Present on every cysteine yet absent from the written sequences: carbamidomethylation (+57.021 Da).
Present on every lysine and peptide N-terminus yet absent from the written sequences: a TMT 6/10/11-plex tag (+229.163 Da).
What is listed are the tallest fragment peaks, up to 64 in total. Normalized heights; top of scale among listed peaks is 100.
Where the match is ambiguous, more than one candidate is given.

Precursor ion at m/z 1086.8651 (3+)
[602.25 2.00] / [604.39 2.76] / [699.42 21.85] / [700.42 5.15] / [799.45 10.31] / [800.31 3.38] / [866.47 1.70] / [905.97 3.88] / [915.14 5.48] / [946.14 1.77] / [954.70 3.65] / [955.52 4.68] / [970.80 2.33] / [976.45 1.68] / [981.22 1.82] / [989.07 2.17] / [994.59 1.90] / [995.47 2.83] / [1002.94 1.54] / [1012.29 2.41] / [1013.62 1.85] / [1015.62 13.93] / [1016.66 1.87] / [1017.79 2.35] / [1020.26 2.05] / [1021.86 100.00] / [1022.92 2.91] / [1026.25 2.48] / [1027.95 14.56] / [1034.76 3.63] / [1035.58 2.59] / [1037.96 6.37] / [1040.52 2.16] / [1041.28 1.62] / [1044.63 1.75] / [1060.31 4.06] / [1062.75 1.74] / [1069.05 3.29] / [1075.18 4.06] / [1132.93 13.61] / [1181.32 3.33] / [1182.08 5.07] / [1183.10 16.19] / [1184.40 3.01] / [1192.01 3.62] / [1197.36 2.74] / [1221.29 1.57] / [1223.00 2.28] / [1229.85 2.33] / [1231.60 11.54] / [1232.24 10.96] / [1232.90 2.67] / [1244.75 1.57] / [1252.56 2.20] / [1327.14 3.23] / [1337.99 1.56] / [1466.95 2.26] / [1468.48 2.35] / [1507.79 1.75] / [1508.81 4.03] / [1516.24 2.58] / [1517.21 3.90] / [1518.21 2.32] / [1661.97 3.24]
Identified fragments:
mz,ion
602.25,y3
699.42,y4
700.42,y4 isotope
799.45,b3-H2O
800.31,b3-H2O isotope
905.97,b10-H3PO4++
970.80,b11-H3PO4++
994.59,y7-H3PO4
995.47,y6
1040.52,y14-H3PO4++
1132.93,b13++
1197.36,b14++
1223.00,y17-H3PO4++
1231.60,b15-H3PO4++
1252.56,y9-H3PO4
Peptide call: EKTPS(+79.97)PKEEDEEPES(+79.97)PPEK
Estimated probability: 0.75
Other candidates: EKT(+79.97)PSPKEEDEEPES(+79.97)PPEK - 0.25
Source protein: Nuclear ubiquitous casein and cyclin-dependent kinase substrate 1 (NUCKS1, Q9H1E3) | Location: 200-218 | Species: Homo sapiens

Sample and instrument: Origin (species): Homo sapiens. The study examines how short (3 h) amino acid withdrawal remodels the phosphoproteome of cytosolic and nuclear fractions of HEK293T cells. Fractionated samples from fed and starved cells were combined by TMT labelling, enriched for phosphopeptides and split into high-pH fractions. Sample details: strain: HEK293T; material: cells; extract: phosphopeptide enrichment (Fe-NTA); fraction: 4. The peptides result from digestion with trypsin. MS/MS on Orbitrap Fusion Lumos, fragmentation by CID. Fragment masses are of low resolution, good to about 0.5 m/z.